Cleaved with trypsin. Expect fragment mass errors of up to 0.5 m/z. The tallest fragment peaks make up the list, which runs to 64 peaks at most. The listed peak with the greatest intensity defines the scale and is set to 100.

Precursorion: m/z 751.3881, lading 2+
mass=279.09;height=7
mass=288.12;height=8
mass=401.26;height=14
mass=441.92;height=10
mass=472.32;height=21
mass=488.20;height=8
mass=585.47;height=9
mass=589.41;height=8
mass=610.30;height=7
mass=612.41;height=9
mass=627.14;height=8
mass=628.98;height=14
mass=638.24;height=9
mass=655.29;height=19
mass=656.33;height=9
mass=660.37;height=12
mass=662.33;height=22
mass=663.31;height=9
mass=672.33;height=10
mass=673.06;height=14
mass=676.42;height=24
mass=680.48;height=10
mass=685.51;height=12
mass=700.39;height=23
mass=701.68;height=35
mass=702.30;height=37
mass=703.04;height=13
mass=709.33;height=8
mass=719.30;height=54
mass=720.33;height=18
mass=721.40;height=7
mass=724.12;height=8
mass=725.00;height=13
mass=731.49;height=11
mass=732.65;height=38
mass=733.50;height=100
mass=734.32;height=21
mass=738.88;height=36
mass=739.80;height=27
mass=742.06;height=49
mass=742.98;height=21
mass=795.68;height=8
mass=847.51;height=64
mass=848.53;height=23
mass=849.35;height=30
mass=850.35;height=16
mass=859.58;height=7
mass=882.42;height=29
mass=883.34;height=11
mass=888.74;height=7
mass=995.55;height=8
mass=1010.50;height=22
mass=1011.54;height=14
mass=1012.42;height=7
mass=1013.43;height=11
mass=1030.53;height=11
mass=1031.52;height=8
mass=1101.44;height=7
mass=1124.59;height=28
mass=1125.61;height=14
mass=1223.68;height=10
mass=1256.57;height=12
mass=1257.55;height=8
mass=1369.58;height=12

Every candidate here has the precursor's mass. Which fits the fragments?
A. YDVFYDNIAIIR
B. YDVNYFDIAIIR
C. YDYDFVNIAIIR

B: YDVNYFDIAIIR.

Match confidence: secure, 99%
Labelled peaks:
y7	847.51
p-H2O++	742.06
y9	1124.59
y6	700.39
y7 13C	848.53
y8	1010.50
y4	472.32
b5	655.29
y3	401.26
y8 13C	1011.54
y9 13C	1125.61
b8	1030.53
b8-NH3	1013.43
y10	1223.68
b5-NH3	638.24
y5	585.47
b5 13C	656.33
y10++	612.41
y2	288.12
b8 13C	1031.52
a5	627.14
b2	279.09
b9	1101.44